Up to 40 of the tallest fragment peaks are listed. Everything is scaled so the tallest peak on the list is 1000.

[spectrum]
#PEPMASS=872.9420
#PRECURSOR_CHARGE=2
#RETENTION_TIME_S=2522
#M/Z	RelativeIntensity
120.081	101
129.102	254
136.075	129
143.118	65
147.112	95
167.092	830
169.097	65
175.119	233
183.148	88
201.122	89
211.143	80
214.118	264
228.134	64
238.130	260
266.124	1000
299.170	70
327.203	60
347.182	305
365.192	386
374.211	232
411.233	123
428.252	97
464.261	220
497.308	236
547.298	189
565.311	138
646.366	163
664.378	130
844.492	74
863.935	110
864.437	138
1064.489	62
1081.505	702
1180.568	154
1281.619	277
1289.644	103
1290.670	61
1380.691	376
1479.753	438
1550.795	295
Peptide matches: {"H[Carbamidomethyl]AVVTVPAYFNDAQR": "60%", "[Carbamidomethyl]-HAVVTVPAYFNDAQR": "30%"}
Fragment assignments for the first candidate: 120.081 F immonium; 136.075 Y immonium; 167.092 a1+; 169.097 int PA; 175.119 y1+; 201.122 int VT; 238.130 a2+; 266.124 b2+; 347.182 b3-H2O+; 365.192 b3+; 374.211 y3+; 464.261 b4+; 547.298 b5-H2O+; 565.311 b5+; 646.366 b6-H2O+; 664.378 b6+; 863.935 prec-H2O++; 864.437 prec-H2O++ iso1; 1081.505 y9+; 1180.568 y10+; 1281.619 y11+; 1380.691 y12+; 1479.753 y13+; 1550.795 y14+

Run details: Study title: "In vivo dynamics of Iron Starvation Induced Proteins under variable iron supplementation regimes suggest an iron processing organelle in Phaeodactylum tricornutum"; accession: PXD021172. Source species: Phaeodactylum tricornutum. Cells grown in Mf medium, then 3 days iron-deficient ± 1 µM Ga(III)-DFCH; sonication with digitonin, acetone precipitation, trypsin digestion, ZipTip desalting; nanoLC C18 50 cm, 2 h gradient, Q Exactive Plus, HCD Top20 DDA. Protease used: trypsin. Instrument of acquisition: Q Exactive Plus.